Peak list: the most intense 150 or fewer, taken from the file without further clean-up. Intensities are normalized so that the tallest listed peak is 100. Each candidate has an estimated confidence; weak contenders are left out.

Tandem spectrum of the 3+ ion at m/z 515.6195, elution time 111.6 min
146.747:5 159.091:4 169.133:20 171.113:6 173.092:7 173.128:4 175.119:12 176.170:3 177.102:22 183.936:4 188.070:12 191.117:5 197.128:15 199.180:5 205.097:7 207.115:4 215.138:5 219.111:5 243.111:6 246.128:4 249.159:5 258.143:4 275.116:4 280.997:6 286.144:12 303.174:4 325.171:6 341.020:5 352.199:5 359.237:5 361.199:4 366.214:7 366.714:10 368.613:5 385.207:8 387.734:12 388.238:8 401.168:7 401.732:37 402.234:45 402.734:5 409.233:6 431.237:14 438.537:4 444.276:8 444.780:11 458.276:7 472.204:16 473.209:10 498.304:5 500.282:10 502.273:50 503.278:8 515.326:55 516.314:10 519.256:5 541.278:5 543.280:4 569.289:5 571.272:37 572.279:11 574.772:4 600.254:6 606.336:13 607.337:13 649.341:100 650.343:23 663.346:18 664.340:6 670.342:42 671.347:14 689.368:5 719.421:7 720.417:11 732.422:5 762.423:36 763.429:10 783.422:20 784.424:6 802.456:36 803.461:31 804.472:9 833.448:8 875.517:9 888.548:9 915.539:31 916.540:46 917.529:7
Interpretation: [+57.0215]-VEDAVVLIFAQQR, probability 0.60; else VE[+57.0215]DAVVLIFAQQR, probability 0.10
The site of the modification is ambiguous.
Assigned peaks (top candidate):
y5	649.34
y4	502.27
b6	670.34
b5	571.27
y6	762.42
y5+i	650.34
b7	783.42
b4	472.20
y3	431.24
b6+i	671.35
y1	175.12
b2	286.14
b5+i	572.28
b4+i	473.21
y6+i	763.43
y7	875.52
internal DAVV	385.21
y4+i	503.28
b3	401.17
b7+i	784.42
y5²⁺	325.17
y2	303.17
a5	543.28
a2	258.14

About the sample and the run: Material from Arabidopsis thaliana was analysed. Digestion enzyme: trypsin.